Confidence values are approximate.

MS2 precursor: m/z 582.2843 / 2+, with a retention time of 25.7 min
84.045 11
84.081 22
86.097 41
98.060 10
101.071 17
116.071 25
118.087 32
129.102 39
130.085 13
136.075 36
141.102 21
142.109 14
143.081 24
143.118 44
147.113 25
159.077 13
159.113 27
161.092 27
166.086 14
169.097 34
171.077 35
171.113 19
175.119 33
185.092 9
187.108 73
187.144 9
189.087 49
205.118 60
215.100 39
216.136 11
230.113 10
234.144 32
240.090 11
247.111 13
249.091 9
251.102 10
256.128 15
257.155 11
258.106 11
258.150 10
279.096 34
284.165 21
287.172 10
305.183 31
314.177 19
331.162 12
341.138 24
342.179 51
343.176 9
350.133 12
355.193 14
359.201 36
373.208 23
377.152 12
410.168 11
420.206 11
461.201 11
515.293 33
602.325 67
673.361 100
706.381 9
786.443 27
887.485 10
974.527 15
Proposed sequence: DVVM[Oxidation]TQTPASV 99%
Mods: oxidation on M4
Formula: C48H82N12O19S
Theoretical neutral mass: 1162.5540 Da
Error: +0.0 ppm
Share of listed intensity explained: 26%
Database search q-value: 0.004
Measured neutral mass: 1162.554 Da
Stretches of unproven order: D1-V2, Q6-T7, P8-A9
Fragment ions:
* 84.045 = imm. Q-NH3
* 101.071 = imm. Q
* 118.087 = y1
* 187.108 = a2
* 205.118 = y2
* 215.100 = b2
* 256.128 = PAS internal
* 314.177 = b3
* 331.162 = TQT internal
* 355.193 = y4-H2O
* 373.208 = y4
* 377.152 = M[Oxidation]TQ internal
* 461.201 = b4
* 602.325 = y6

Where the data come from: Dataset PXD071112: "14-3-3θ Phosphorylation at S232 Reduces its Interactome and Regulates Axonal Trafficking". Source species: Mus musculus. Experimental condition: material: cerebral cortex; genotype: Cre control; sex: male; time: 3 months of age; extract: anti-14-3-3θ immunoprecipitation. Digestion was done with trypsin. Spectra from LTQ Orbitrap Velos, fragmentation method HCD.